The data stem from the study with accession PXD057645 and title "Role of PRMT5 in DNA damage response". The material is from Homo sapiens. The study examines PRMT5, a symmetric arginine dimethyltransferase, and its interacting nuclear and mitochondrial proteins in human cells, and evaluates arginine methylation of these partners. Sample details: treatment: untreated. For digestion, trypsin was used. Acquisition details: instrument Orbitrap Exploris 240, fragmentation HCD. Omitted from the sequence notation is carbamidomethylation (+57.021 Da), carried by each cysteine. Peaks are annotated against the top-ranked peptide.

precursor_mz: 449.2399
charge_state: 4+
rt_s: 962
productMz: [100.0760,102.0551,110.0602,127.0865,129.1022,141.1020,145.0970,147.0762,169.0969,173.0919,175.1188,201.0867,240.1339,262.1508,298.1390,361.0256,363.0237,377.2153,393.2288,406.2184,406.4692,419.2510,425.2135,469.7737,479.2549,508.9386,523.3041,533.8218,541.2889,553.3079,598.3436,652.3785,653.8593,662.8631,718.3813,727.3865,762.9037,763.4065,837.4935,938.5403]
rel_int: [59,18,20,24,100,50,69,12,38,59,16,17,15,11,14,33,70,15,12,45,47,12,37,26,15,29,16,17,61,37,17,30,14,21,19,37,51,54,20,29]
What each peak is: 175.1188 y1, 262.1508 y2, 425.2135 y3, 553.3079 y4, 652.3785 y5, 837.4935 y7, 419.2510 y7(2+), 938.5403 y8, 469.7737 y8(2+), 533.8218 y9(2+), 598.3436 y10(2+), 662.8631 y11(2+), 727.3865 y12(2+), 762.9037 y13(2+), 508.9386 y13(3+), 541.2889 y14(3+), 406.2184 y14(4+), 173.0919 b2, 653.8593 y11-H2O(2+), 718.3813 y12-H2O(2+), 145.0970 a2, 141.1020 int PA-CO, 169.0969 int PA, 201.0867 int AE, 298.1390 int PAE, 102.0551 immonium E, 406.4692 y14(4+) 13C, 763.4065 y13(2+) 13C
Rank 1: ATPAEEEKTGKVKYSR
How sure: very strong, 99%
Explained intensity: 70% | Backbone bonds with an ion: 13 of 15 | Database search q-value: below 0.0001 | Protein match: Periodic tryptophan protein 2 homolog (PWP2, Q15269) | Position in protein: 261-276 | Organism: Homo sapiens | Residues the ladder does not order: A1-T2, G10-K11